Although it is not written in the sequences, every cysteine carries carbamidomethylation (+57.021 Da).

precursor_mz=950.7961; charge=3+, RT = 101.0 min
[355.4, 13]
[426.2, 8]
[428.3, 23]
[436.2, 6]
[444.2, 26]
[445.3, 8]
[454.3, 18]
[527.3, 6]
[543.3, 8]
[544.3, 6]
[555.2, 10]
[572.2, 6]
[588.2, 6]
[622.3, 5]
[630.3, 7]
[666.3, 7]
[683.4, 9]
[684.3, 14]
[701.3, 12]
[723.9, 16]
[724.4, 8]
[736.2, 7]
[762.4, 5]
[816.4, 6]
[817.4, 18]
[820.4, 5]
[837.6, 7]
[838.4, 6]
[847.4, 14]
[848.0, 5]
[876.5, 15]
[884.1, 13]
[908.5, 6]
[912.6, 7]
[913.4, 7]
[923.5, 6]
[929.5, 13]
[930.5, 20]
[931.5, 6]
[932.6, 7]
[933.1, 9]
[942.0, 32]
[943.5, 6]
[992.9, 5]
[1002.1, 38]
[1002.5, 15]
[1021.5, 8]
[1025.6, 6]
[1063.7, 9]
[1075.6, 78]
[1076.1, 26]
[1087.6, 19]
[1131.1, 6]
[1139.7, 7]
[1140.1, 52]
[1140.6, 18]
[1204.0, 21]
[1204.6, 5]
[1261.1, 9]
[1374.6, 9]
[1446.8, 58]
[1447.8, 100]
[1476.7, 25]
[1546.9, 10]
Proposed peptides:
1. ISENQEFVPIGLASYDGLATSDDPRR [good]
Modified residues: none
Calculated monoisotopic mass: 2849.3832 Da
Intensity explained: 46%
Backbone bonds with an ion: 11 of 25
Source protein: Methyltransferase domain-containing protein (AB1Y20_020333, A0AB34JX05)
Position in protein: 130-155
Measured neutral mass: 2849.366 Da
Residues the ladder does not order: E3-N4, V8-I10, G11-L12, A13-D16, G17-D22, P24-R26
Identified fragments:
428.3  y3
543.3  y4
1087.6  y10
762.4  y14²⁺
847.4  y16²⁺
1002.1  y19²⁺
1075.6  y20²⁺
1140.1  y21²⁺
1204.0  y22²⁺
884.1  y24³⁺
913.4  y25³⁺
444.2  b4
572.2  b5
701.3  b6
943.5  y18-H2O²⁺
1131.1  y21-H2O²⁺
426.2  b4-H2O
555.2  b5-NH3
684.3  b6-NH3
929.5  b8-H2O
930.5  b8-NH3
1139.7  b10-H2O
820.4  a7
683.4  y12²⁺ or b6-H2O
1261.1  y23²⁺ or b24²⁺
445.3  b4 M+1
931.5  b8-NH3 M+1

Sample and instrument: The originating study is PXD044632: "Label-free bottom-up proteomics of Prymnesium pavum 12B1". Sample species: Prymnesium parvum. Sample conditions: strain: 12B1; material: lyophilized cell pellet; extract: tryptic peptides (urea/SDS lysate). Proteins were subjected to digestion with trypsin. MS instrument: Orbitrap Fusion | fragmentation: CID. Low-resolution MS/MS; allow 0.5 m/z on fragment masses.